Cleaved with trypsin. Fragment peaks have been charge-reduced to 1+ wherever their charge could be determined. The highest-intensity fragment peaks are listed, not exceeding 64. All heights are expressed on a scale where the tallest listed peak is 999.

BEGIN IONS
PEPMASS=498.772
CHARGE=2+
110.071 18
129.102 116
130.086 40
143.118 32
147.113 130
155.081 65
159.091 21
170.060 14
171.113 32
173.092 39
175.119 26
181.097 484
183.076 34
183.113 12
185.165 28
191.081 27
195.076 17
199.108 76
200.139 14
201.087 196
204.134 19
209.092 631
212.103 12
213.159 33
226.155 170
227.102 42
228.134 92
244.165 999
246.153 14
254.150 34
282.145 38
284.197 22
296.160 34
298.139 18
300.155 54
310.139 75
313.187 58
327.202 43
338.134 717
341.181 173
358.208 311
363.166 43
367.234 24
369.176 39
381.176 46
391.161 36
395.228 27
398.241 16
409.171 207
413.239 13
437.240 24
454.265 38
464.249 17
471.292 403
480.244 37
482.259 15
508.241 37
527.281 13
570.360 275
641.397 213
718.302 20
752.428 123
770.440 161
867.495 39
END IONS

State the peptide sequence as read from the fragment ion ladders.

A precursor at m/z 498.772 with charge 2+ means a neutral mass of 995.529 Da.

Start at 19.018 (water plus a proton) and follow the y series from the C-terminus:
y1 147.113: +128.095 = K
y2 244.165: +97.052 = P
y3 358.208: +114.043 = N
y4 471.292: +113.084 = L/I
y5 570.360: +99.068 = V
y6 641.397: +71.037 = A
y7 770.440: +129.043 = E
y8 867.495: +97.055 = P
From the last y ion to the whole peptide (MH+): 129.04 = E

The match is EPEAVLNPK (calculated mass 995.529 Da). The ladders do not distinguish L from I.

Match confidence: 0.99
Peak labels: y1 = 147.113 | y2 = 244.165 | y3 = 358.208 | y4 = 471.292 | y5 = 570.360 | y6 = 641.397 | y7 = 770.440 | y8 = 867.495 | b2 = 227.102 | y1-18 = 129.102 | y1-17 = 130.086 | y2-18 = 226.155 | y3-17 = 341.181 | y4-17 = 454.265 | y7-18 = 752.428 | b2-18 = 209.092 | b3-18 = 338.134 | b4-18 = 409.171 | b5-18 = 508.241 | a2 = 199.108 | AV-28 internal = 143.118 | AV internal = 171.113 | EA-28 internal = 173.092 | EA-18 internal = 183.076 | VL-28 internal = 185.165 | LN-28 internal = 200.139 | EA internal = 201.087 | NP internal = 212.103 | VL internal = 213.159 | LN internal = 228.134 | EAV-18 internal = 282.145 | AVL internal = 284.197 | PEA internal = 298.139 | EAV internal = 300.155 | VLN internal = 327.202 | AVLN internal = 398.241 | EAVL internal = 413.239